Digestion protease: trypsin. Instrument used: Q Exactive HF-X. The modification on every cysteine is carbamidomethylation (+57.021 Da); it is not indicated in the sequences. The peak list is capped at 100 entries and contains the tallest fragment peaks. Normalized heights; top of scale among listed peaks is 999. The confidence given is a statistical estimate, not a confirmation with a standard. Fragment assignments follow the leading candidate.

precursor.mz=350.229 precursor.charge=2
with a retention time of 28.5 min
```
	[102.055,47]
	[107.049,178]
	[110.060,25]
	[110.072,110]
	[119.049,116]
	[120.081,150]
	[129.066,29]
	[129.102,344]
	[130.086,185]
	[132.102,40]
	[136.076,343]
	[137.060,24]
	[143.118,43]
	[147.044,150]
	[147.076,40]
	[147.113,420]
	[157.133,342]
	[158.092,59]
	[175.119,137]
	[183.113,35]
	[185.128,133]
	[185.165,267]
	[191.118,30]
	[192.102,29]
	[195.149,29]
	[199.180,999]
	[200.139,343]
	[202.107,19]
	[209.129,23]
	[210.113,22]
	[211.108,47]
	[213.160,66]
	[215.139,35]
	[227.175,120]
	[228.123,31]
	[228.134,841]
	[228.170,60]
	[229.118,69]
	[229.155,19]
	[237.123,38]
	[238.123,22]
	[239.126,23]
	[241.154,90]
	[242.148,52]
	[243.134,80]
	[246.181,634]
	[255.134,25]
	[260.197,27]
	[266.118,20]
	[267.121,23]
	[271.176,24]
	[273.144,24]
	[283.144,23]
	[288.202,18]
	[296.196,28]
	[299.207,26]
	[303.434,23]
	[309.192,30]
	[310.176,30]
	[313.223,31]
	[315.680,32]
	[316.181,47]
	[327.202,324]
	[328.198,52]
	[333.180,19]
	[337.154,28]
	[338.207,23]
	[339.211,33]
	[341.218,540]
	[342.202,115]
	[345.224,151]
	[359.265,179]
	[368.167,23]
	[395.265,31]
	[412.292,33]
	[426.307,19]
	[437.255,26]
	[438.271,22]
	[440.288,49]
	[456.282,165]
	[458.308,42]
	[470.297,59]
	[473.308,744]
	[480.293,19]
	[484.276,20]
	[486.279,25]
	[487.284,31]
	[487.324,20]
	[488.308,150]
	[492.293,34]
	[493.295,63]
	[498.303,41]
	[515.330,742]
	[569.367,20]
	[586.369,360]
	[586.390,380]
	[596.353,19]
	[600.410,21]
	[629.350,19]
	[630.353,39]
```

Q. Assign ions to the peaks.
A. 175.119 -> y1 | 288.202 -> y2 | 345.224 -> y3 | 458.308 -> y4 | 515.330 -> y5 | 586.369 -> y6 | 185.128 -> b2 | 242.148 -> b3 | 158.092 -> y1-NH3 | 271.176 -> y2-NH3 | 328.198 -> y3-NH3 | 498.303 -> y5-NH3 | 157.133 -> a2 | 228.134 -> internal GLG | 341.218 -> internal GLGL

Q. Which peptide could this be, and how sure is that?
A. LAGLGLR (0.85); alternatively LAGLIGR (0.10)
More than one sequence is compatible with the scan.

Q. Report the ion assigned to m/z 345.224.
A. The ion observed at m/z 345.224 is y3. It represents the last 3 residues (GLR), charge 1+.